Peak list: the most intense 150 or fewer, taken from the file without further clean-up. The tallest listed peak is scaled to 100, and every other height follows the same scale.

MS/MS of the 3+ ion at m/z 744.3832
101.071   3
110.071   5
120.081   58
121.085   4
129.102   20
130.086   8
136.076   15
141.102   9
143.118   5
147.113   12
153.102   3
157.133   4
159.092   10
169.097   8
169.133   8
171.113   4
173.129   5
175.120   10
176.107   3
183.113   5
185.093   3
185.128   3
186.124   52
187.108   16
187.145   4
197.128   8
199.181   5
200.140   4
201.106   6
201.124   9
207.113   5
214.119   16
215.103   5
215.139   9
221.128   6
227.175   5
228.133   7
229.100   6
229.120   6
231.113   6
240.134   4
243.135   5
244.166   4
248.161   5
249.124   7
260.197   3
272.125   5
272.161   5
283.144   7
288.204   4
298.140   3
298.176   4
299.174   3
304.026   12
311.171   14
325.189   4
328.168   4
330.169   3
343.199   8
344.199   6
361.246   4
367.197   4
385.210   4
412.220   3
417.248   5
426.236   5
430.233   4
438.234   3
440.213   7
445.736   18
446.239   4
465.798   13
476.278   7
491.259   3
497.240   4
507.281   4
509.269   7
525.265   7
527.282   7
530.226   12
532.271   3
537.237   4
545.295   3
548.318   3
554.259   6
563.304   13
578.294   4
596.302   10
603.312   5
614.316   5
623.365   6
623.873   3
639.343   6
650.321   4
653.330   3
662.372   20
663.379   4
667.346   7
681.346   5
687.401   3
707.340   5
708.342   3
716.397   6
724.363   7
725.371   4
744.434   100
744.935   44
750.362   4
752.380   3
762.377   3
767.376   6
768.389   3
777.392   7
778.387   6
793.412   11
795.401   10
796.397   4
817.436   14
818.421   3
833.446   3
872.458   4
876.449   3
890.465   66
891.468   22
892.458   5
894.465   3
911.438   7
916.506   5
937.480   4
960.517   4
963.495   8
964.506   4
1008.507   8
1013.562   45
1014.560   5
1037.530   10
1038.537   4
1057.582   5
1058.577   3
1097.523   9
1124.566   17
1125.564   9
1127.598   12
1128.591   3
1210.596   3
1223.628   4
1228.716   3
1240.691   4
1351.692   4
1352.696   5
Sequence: NVPVNEGGIGAVSFPMVSDLTK
Confidence: confident
Mods: none; Error: -1.2 ppm; Matched intensity: 37%; Backbone bonds with an ion: 15 of 21; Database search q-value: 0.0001; From protein: 26 kDa antigen (ahpC, A0AAI8QGK0); Position in protein: 86-107; Measured neutral mass: 2230.128 Da
Labelled peaks: 147.113 -> y1 | 248.161 -> y2 | 361.246 -> y3 | 563.304 -> y5 | 662.372 -> y6 | 793.412 -> y7 | 890.465 -> y8 | 445.736 -> y8^2+ | 1037.530 -> y9 | 1124.566 -> y10 | 1223.628 -> y11 | 1351.692 -> y13 | 214.119 -> b2 | 311.171 -> b3 | 653.330 -> b6 | 937.480 -> b10 | 1008.507 -> b11 | 129.102 -> y1-18 | 130.086 -> y1-17 | 545.295 -> y5-18 | 872.458 -> y8-18 | 603.312 -> y11-18^2+ | 667.346 -> y13-18^2+ | 186.124 -> a2 | 228.133 -> int. GGI | 328.168 -> int. PMV | 440.213 -> int. PVNE | 530.226 -> int. PMVSD | 554.259 -> int. PVNEGG | 120.081 -> imm F | 121.085 -> imm F 13C | 446.239 -> y8^2+ 13C | 663.379 -> y6 13C | 891.468 -> y8 13C | 1038.537 -> y9 13C | 1125.564 -> y10 13C | 1352.696 -> y13 13C

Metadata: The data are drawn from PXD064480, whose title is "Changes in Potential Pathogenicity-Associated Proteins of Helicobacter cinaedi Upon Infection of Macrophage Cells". Organism of origin: Helicobacter cinaedi CCUG 18818 = ATCC BAA-847. Proteome of Helicobacter cinaedi strain BAA-847 was profiled under standard culture conditions and after 24 h infection of M1-type macrophages derived from donor blood, to find proteins linked to pathogenicity and foam cell formation. Conditions of this sample: strain: ATCC BAA-847. The proteins underwent trypsin digestion. The experiment used Q Exactive HF as its mass spectrometer.